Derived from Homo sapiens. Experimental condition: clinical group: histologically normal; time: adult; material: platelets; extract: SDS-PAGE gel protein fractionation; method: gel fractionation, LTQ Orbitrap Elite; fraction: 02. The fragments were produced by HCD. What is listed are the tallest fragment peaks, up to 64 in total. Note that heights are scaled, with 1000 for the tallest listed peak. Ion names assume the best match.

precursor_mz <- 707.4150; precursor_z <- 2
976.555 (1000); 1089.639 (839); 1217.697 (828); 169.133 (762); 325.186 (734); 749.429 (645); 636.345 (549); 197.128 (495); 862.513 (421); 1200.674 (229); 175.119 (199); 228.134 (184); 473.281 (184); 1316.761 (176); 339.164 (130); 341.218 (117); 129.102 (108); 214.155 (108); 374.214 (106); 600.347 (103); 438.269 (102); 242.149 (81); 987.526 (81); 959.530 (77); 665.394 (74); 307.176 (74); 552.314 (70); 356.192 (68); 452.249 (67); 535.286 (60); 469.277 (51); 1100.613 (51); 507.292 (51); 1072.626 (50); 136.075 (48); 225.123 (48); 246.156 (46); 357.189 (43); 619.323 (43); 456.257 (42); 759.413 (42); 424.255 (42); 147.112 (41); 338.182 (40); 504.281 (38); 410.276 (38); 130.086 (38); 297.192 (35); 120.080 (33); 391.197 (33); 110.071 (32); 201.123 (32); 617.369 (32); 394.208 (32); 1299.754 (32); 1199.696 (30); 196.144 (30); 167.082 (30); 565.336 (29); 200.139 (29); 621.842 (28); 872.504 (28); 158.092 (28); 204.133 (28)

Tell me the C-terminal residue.
R, arginine.

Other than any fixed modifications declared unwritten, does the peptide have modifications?
No modification to report.

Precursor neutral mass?
Taking the proton mass 1.00728 off the m/z and then multiplying by 2 gives 1412.815 Da.

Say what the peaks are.
- 175.119: y1
- 246.156: y2
- 374.214: y3
- 473.281: y4
- 636.345: y5
- 749.429: y6
- 862.513: y7
- 976.555: y8
- 1089.639: y9
- 1217.697: y10
- 1316.761: y11
- 197.128: b2
- 325.186: b3
- 438.269: b4
- 552.314: b5
- 665.394: b6
- 158.092: y1-17
- 357.189: y3-17
- 456.257: y4-17
- 619.323: y5-17
- 959.530: y8-17
- 1200.674: y10-17
- 307.176: b3-18
- 535.286: b5-17
- 169.133: a2
- 297.192: a3
- 410.276: a4
- 200.139: int. VQ-28
- 214.155: int. QL-28
- 228.134: int. VQ
- 242.149: int. QL
- 341.218: int. VQL
- 356.192: int. QLN
- 391.197: int. YVQ
- 469.277: int. QLNL
- 504.281: int. NLLY
- 136.075: Imm-Y

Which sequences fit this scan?
PVQLNLLYVQAR
Probability: 99%

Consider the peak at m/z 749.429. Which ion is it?
m/z 749.429 = y6; the last 6 residues (LYVQAR), charge 1+.